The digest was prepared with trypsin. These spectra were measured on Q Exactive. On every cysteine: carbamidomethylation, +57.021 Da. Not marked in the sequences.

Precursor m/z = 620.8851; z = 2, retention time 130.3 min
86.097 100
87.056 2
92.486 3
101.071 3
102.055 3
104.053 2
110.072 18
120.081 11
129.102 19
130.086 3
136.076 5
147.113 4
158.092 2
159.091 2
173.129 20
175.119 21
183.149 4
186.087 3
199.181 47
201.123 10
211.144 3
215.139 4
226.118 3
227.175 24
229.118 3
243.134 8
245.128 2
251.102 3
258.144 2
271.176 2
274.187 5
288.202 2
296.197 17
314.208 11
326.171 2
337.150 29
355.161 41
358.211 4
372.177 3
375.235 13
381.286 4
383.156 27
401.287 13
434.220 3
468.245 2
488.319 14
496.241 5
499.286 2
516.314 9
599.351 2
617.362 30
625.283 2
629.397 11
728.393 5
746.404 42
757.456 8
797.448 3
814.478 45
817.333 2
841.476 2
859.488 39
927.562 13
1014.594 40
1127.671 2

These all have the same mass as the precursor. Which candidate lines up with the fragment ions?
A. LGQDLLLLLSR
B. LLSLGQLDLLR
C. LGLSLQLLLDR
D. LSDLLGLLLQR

Selected: B, LLSLGQLDLLR.

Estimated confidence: 0.99
Peak annotations: 86.097 -> imm L/I, 101.071 -> imm Q, 158.092 -> y1-NH3+, 173.129 -> internal-LS-CO, 175.119 -> y1+, 186.087 -> internal-GQ, 199.181 -> a2+, 201.123 -> internal-LS, 227.175 -> b2+, 229.118 -> internal-LD, 258.144 -> internal-SLG, 271.176 -> y2-NH3+, 288.202 -> y2+, 296.197 -> b3-H2O+, 314.208 -> b3+, 401.287 -> y3+, 499.286 -> y4-NH3+, 516.314 -> y4+, 629.397 -> y5+, 757.456 -> y6+, 797.448 -> y7-NH3+, 814.478 -> y7+, 927.562 -> y8+, 1014.594 -> y9+, 1127.671 -> y10+